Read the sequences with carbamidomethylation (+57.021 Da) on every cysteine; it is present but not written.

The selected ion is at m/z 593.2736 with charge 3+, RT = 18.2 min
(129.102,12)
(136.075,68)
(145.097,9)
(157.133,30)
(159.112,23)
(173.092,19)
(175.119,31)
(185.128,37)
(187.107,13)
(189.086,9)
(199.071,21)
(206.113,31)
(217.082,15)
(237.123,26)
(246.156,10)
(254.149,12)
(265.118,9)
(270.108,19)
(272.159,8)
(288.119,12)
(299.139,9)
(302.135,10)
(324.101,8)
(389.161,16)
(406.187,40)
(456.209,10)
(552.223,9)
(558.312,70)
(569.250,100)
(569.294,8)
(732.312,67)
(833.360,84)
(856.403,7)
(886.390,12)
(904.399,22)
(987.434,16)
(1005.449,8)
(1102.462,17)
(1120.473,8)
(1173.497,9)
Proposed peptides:
1. IASVDTADTATYYCAR (confidence 0.99)
Modified residues: only the fixed ones | Error: +0.1 ppm | Share of listed intensity explained: 86% | Bonds covered: 11 of 15 | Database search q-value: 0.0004 | Observed mass: 1776.799 Da
Fragment assignments:
(129.102,12) ?
(136.075,68) Imm-Y
(145.097,9) int TA-CO
(157.133,30) a2
(159.112,23) int SV-CO
(173.092,19) int TA
(175.119,31) y1
(185.128,37) b2
(187.107,13) int SV
(189.086,9) int DT-CO
(199.071,21) int DT-H2O
(206.113,31) ?
(217.082,15) int DT
(237.123,26) int TY-CO
(246.156,10) y2
(254.149,12) b3-H2O
(265.118,9) int TY
(270.108,19) int DTA-H2O
(272.159,8) b3
(288.119,12) int DTA
(299.139,9) ?
(302.135,10) int SVD
(324.101,8) int YC
(389.161,16) y3-NH3
(406.187,40) y3
(456.209,10) ?
(552.223,9) y4-NH3
(558.312,70) ?
(569.250,100) y4
(569.294,8) b6-H2O
(732.312,67) y5
(833.360,84) y6
(856.403,7) b9-H2O
(886.390,12) y7-H2O
(904.399,22) y7
(987.434,16) y8-H2O
(1005.449,8) y8
(1102.462,17) y9-H2O
(1120.473,8) y9
(1173.497,9) y10-H2O

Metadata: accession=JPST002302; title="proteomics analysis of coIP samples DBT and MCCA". This sample is of Mus musculus origin. The sample: genotype: wild type; treatment: IgG control pull-down. Cleavage enzyme: trypsin. Mass spectrometer: Q Exactive. Fragmentation method: HCD.